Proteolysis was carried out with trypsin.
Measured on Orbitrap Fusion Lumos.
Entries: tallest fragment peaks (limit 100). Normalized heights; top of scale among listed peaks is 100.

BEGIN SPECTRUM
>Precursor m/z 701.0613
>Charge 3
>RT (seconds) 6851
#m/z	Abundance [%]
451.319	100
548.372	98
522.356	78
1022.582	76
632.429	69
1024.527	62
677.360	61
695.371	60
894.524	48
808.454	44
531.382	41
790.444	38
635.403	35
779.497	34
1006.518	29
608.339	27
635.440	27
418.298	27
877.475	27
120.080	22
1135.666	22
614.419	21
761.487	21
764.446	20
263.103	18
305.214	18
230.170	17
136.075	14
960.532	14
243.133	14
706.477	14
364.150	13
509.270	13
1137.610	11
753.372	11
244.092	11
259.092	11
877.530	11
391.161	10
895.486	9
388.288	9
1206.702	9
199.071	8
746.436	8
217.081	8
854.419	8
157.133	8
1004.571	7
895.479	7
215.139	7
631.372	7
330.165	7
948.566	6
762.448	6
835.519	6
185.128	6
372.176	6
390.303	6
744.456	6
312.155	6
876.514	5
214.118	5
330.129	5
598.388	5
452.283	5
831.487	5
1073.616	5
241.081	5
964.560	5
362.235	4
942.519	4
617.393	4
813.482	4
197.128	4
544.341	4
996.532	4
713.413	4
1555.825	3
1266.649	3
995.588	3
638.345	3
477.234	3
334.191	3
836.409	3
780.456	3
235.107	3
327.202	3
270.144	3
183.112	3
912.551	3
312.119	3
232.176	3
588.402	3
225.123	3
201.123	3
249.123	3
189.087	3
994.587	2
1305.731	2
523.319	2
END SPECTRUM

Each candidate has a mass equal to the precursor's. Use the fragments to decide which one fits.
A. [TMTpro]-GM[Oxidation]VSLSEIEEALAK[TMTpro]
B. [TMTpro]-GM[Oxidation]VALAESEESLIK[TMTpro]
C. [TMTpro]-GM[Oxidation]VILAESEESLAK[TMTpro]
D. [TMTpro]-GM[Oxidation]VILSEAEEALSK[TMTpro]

A - [TMTpro]-GM[Oxidation]VSLSEIEEALAK[TMTpro].

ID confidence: 99%
Fragment annotation: [(451.32, "y1 +K[TMTpro]"), (522.36, "y2 +A"), (635.44, "y3 +L"), (706.48, "y4 +A"), (835.52, "y5 +E"), (964.56, "y6 +E"), (362.24, "b1 +[TMTpro]-G"), (509.27, "b2 +M[Oxidation]"), (608.34, "b3 +V"), (695.37, "b4 +S"), (808.45, "b5 +L"), (895.49, "b6 +S"), (1024.53, "b7 +E"), (1137.61, "b8 +I"), (1266.65, "b9 +E"), (544.34, "b3-CH4SO"), (631.37, "b4-CH4SO"), (677.36, "b4-H2O"), (744.46, "b5-CH4SO"), (790.44, "b5-H2O"), (831.49, "b6-CH4SO"), (877.48, "b6-H2O"), (960.53, "b7-CH4SO"), (1006.52, "b7-H2O"), (1073.62, "b8-CH4SO"), (780.46, "a5"), (996.53, "a7"), (312.12, "internal-EEA-H2O"), (312.16, "internal-LSE-H2O"), (330.13, "internal-EEA"), (330.17, "internal-LSE"), (372.18, "internal-EIE"), (305.21, "intact tag")]